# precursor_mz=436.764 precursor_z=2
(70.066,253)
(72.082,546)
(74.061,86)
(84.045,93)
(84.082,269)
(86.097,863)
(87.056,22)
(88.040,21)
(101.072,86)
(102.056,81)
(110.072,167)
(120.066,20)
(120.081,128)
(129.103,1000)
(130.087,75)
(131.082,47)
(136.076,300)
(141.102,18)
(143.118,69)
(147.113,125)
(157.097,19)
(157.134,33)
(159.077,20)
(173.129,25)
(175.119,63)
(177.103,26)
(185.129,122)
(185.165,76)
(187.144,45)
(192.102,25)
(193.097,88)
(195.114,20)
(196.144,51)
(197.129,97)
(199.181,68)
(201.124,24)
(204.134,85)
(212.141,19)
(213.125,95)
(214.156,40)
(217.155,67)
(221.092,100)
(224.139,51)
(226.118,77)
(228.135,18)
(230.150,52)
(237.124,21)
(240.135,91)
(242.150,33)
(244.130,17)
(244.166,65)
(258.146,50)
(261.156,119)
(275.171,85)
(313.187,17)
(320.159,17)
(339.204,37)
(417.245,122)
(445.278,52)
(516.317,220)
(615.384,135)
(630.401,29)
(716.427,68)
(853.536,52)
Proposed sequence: (+57.02)-VTVAGLAGK
Confidence: 0.85
Also possible: nothing close
Modifications: carbamidomethylation on the N-terminus
Formula: C38H69N11O12
Calculated monoisotopic mass: 871.5127 Da
Matched intensity: 60%
Bond coverage: 7 of 8
Identified fragments: Imm-V = 72.082, Imm-T = 74.061, Imm-K-NH3 = 84.082, Imm-L/I = 86.097, a1 = 129.103, y1-NH3 = 130.087, y1 = 147.113, b1 = 157.097, internal-LA-CO = 157.134, internal-TV-CO = 173.129, internal-LA = 185.129, internal-TV = 201.124, y2 = 204.134, internal-VAG = 228.135, a2 = 230.150, b2-H2O = 240.135, internal-AGL = 242.150, b2 = 258.146, y3 = 275.171, internal-AGLA = 313.187, b3-H2O = 339.204, y5 = 445.278, y6 = 516.317, y7 = 615.384, y8 = 716.427

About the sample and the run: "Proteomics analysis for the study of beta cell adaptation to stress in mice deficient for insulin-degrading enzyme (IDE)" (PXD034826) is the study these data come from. The sample was prepared from Mus musculus. Islets (~100 per mouse) lysed in RIPA, ethanol-precipitated, reduced/alkylated (TCEP/CAA), trypsin digested; nanoLC on 50 cm C18 column, 180 min gradient, Q Exactive Plus, top-10 data-dependent HCD, triplicate injections. Protein digestion was performed with trypsin. Fragments with a clear isotope pattern were recalculated as singly charged ions.